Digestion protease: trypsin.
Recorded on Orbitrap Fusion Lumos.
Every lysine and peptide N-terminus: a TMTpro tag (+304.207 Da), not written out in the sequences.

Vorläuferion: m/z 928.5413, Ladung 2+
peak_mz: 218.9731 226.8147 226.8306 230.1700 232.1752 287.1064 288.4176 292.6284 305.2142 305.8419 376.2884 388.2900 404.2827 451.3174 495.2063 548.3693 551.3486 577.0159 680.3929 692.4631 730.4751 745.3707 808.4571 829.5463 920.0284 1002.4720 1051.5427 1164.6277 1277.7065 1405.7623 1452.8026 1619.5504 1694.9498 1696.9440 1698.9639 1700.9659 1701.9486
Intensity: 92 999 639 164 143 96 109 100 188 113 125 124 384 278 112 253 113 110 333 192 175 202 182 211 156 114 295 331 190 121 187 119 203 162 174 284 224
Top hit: VFEQENLLQK, probability 99%
PTMs: only the fixed ones
Monoisotopic mass: 1855.0700 Da
Matched intensity: 38%
Backbone bonds with an ion: 8 of 9
Measured neutral mass: 1855.068 Da
Fragment annotation: intact tag at 305.2142 | a1 at 376.2884 | b1 at 404.2827 | y1 at 451.3174 | b2 at 551.3486 | b3 at 680.3929 | y3 at 692.4631 | b4 at 808.4571 | precursor-NH3++ at 920.0284 | b6 at 1051.5427 | b7 at 1164.6277 | b8 at 1277.7065 | b9 at 1405.7623 | y9 at 1452.8026